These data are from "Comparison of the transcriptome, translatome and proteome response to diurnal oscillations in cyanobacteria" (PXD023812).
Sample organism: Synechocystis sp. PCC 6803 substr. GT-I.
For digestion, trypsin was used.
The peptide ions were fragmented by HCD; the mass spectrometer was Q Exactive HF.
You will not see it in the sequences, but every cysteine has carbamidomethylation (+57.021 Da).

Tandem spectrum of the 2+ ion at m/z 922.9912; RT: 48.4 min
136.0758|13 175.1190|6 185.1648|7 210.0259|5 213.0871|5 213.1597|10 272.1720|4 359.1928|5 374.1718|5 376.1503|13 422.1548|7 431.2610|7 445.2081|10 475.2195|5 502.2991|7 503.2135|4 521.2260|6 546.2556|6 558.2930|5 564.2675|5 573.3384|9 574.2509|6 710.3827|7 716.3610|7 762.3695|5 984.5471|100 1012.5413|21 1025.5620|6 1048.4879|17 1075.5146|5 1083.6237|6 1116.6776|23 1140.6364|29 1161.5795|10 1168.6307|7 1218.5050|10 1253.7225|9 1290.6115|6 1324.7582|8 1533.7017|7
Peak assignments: 431.2610 y4, 502.2991 y5 +A, 573.3384 y6 +A, 984.5471 y11, 1083.6237 y12 +V, 1140.6364 y13 +G, 1253.7225 y14 +L, 1324.7582 y15 +A, 422.1548 b3 +[Formyl]-ETY, 521.2260 b4 +V, 762.3695 b7 +ALG, 503.2135 b4-H2O, 574.2509 b5-H2O, 136.0758 imm(Y)
Matches:
- [Formyl]-ETYVALGVPGASVAAGVQK | 0.15
- ET[Formyl]YVALGVPGASVAAGVQK | 0.15
- another sequence or form | 0.70
Localization is not certain.
Observed mass: 1843.968 Da